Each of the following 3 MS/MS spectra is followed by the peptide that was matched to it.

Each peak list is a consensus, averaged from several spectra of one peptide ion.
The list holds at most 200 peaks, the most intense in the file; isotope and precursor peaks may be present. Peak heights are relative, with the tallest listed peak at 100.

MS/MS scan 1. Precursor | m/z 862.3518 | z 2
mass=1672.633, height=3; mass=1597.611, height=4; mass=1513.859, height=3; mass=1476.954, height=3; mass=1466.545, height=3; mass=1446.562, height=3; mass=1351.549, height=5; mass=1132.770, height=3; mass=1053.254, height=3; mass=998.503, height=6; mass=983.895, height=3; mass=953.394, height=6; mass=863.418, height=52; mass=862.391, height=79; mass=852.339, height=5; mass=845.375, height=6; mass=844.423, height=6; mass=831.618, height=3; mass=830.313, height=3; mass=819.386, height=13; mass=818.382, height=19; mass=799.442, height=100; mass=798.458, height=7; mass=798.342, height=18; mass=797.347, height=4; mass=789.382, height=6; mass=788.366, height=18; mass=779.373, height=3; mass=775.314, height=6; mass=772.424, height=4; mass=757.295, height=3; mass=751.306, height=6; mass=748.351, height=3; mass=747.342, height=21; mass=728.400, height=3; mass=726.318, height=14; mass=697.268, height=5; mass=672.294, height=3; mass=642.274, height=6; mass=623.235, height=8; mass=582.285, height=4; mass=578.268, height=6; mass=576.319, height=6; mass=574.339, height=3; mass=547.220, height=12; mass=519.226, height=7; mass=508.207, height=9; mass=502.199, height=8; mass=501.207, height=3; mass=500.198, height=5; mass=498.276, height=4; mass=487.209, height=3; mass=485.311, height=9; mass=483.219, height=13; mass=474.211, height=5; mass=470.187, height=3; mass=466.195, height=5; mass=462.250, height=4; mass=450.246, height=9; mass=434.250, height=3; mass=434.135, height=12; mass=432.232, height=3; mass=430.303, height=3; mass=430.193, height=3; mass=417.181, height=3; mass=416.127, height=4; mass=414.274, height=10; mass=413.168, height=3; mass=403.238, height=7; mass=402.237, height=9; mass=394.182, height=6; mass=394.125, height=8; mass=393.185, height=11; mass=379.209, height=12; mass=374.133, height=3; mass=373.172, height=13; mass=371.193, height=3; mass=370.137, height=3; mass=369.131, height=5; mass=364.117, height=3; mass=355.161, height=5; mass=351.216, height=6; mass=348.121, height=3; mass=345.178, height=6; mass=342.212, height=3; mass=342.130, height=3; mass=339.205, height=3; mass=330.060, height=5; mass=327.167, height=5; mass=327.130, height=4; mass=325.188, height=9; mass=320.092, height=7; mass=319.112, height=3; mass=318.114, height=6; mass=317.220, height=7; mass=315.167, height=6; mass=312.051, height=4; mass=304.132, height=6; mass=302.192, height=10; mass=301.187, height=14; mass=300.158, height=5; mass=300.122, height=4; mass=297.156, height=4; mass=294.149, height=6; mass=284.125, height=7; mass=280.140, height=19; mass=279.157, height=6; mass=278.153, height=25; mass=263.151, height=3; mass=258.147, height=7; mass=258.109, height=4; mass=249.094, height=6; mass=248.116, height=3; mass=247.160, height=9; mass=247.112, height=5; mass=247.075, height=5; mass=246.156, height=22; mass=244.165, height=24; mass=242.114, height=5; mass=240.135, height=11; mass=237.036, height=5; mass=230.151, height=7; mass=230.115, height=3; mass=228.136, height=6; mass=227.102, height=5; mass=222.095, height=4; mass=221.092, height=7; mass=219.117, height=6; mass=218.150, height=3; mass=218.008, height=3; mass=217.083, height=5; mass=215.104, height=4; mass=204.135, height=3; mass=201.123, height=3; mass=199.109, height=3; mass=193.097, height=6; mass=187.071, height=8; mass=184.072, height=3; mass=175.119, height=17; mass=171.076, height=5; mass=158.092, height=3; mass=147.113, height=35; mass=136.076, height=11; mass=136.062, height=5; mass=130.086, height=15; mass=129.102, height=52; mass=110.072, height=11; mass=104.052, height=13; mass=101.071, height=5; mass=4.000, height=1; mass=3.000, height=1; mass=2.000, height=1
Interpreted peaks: 101.071 [Q immonium] | 104.052 [M immonium] | 129.102 [y1-H2O+] | 130.086 [y1-NH3+] | 147.113 [y1+] | 230.151 [a2+] | 240.135 [b2-H2O+] | 258.147 [b2+] | 278.153 [y2+] | 279.157 [y2+ 13C] | 284.125 [int GPE] | 342.130 [int PED] | 345.178 [a3+] | 355.161 [b3-H2O+] | 373.172 [b3+] | 393.185 [y3+] | 394.182 [y3+ 13C] | 413.168 [b4-NH3+] | 430.193 [b4+] | 487.209 [b9++] | 508.207 [y4+] | 623.235 [y5+] | 672.294 [int PEDTTQ] | 751.306 [y6+] | 852.339 [y7+] | 953.394 [y8+] | 1351.549 [y12+] | 1446.562 [b13+] | 1466.545 [y13+]
What it could be:
* KEN(+0.98)GPEDTTQDDDMK (prob. 99%)
Modifications: deamidation on N3
Intensity explained: 23%
From protein: RNA polymerase sigma factor RpoS (rpoS, P13445)
Taxon: Escherichia coli

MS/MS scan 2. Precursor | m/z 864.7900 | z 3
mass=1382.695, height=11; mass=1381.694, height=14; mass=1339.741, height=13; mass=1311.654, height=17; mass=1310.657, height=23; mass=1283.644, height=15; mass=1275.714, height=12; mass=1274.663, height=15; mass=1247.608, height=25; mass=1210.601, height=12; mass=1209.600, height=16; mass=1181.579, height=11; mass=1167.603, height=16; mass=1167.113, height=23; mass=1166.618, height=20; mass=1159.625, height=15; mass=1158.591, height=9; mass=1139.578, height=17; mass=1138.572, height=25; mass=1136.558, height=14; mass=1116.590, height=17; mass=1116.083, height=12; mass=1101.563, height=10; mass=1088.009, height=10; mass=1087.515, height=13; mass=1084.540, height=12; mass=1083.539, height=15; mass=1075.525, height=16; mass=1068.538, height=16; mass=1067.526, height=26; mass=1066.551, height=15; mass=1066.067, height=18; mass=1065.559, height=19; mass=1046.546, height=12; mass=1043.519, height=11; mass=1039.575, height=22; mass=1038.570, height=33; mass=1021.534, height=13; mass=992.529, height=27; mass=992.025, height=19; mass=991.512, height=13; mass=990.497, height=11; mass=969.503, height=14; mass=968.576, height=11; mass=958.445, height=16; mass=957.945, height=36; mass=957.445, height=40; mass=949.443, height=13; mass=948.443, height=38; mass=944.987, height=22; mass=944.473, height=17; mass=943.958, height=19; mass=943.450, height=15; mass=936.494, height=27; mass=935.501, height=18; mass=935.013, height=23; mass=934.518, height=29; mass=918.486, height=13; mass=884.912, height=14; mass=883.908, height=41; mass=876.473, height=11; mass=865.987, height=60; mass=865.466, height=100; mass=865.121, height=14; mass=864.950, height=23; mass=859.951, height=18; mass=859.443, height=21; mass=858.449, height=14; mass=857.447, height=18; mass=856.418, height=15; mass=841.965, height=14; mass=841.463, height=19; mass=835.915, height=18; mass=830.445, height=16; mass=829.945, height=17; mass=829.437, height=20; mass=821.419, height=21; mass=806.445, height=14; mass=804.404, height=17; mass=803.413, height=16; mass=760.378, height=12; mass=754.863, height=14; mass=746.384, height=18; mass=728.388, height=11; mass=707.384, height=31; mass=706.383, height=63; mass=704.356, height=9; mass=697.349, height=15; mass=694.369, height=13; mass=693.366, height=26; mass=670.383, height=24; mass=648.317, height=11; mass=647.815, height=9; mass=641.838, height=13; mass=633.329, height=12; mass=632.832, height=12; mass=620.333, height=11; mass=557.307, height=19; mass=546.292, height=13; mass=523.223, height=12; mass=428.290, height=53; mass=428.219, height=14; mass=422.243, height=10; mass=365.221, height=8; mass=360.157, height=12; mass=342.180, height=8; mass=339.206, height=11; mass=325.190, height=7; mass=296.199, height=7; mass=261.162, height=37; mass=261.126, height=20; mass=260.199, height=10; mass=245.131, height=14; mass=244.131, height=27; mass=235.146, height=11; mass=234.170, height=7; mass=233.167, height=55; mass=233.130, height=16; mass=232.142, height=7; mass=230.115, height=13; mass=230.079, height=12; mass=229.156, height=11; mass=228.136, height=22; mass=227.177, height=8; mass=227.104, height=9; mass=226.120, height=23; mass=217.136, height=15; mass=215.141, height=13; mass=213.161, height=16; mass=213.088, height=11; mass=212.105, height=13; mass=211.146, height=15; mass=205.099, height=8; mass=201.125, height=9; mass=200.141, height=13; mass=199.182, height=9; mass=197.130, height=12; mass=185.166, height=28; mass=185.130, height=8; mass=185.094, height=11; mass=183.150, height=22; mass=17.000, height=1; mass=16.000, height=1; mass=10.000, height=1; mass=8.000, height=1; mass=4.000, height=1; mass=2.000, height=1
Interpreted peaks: 233.167 [a2+] | 234.170 [a2+ 13C] | 260.199 [y2+] | 261.162 [b2+] | 428.290 [y4+] | 804.404 [b15-NH3++] | 841.463 [y17++] | 841.965 [y17++ 13C] | 934.518 [y19++] | 935.013 [y19++ 13C] | 935.501 [y19++ 13C2] | 968.576 [y10+] | 992.025 [y20++] | 992.529 [y20++ 13C] | 1065.559 [y21++] | 1066.067 [y21++ 13C] | 1066.551 [y21++ 13C2] | 1116.083 [y22++] | 1116.590 [y22++ 13C] | 1158.591 [b23-NH3++] | 1166.618 [y23++] | 1167.113 [y23++ 13C] | 1167.603 [y23++ 13C2]
What it could be:
* IFTTFDSVAQDAAEKAAVEGIPALK (prob. 90%)
Modifications: none
Intensity explained: 19%
From protein: Penicillin-binding protein 1B (mrcB, P02919)
Taxon: Escherichia coli

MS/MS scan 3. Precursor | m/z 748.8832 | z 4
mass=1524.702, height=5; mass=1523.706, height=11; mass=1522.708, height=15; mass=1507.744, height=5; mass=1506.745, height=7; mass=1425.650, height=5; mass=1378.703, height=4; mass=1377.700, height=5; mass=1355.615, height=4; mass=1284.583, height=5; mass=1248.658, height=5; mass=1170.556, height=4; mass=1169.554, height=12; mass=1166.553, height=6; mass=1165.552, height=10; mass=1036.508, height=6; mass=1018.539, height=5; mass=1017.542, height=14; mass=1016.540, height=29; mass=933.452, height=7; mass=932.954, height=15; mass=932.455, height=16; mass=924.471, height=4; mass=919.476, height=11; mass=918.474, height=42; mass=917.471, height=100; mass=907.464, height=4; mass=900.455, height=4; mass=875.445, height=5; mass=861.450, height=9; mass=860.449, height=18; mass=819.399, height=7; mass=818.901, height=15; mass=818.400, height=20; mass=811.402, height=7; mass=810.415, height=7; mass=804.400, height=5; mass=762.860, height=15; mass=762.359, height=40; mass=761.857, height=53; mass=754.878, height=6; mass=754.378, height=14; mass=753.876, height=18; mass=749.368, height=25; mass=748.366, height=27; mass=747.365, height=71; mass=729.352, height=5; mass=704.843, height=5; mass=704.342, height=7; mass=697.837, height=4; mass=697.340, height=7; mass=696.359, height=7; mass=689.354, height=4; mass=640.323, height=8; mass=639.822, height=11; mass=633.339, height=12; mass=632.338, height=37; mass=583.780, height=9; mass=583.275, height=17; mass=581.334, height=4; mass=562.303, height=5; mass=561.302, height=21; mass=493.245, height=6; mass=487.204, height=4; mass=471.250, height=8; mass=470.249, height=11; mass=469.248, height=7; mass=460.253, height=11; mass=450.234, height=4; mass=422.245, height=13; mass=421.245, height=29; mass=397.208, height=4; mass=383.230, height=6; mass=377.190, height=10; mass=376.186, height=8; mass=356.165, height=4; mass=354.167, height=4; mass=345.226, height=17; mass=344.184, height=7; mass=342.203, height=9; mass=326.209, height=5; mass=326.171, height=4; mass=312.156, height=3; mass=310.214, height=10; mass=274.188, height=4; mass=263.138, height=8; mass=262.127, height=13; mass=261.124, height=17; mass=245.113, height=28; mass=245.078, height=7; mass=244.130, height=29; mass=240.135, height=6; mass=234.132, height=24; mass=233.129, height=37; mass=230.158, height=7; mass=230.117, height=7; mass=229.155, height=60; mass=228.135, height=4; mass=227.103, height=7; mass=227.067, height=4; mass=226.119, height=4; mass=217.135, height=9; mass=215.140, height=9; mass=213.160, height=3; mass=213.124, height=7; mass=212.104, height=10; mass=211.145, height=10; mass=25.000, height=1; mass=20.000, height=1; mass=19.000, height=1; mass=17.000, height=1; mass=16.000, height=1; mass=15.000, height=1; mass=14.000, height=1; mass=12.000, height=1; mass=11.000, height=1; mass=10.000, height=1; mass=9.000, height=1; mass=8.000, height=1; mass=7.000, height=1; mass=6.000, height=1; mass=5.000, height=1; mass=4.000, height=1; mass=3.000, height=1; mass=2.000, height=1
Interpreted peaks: 240.135 [int PAA] | 274.188 [y2+] | 326.171 [int DLP] | 342.203 [b3+] | 345.226 [y3+] | 397.208 [int DLPA] | 421.245 [b4-H2O+] | 422.245 [b4-H2O+ 13C] | 450.234 [y9-H2O++] | 460.253 [y4+] | 471.250 [int IEDI] | 487.204 [int EIED] | 561.302 [y5+] | 562.303 [y5+ 13C] | 581.334 [b6+] | 632.338 [y6+] | 633.339 [y6+ 13C] | 689.354 [b13++] | 696.359 [b7+] | 729.352 [y7-H2O+] | 753.876 [b14++] | 754.378 [b14++ 13C] | 754.878 [b14++ 13C2] | 810.415 [b15++] | 860.449 [y8+] | 861.450 [y8+ 13C] | 917.471 [y9+] | 918.474 [y9+ 13C] | 919.476 [y9+ 13C2] | 932.455 [b17++] | 932.954 [b17++ 13C] | 933.452 [b17++ 13C2] | 1016.540 [y10+] | 1017.542 [y10+ 13C] | 1018.539 [y10+ 13C2] | 1248.658 [b12+] | 1377.700 [b13+] | 1378.703 [b13+ 13C] | 1506.745 [b14+] | 1507.744 [b14+ 13C]
What it could be:
* IDLPAADPERVAEEIEDIVGIDATDAVR (prob. 99%)
Modifications: none
Intensity explained: 39%
From protein: Elongation factor 4 (lepA, P60785)
Taxon: Escherichia coli

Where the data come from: Taxon: Escherichia coli. Fragmentation method: HCD.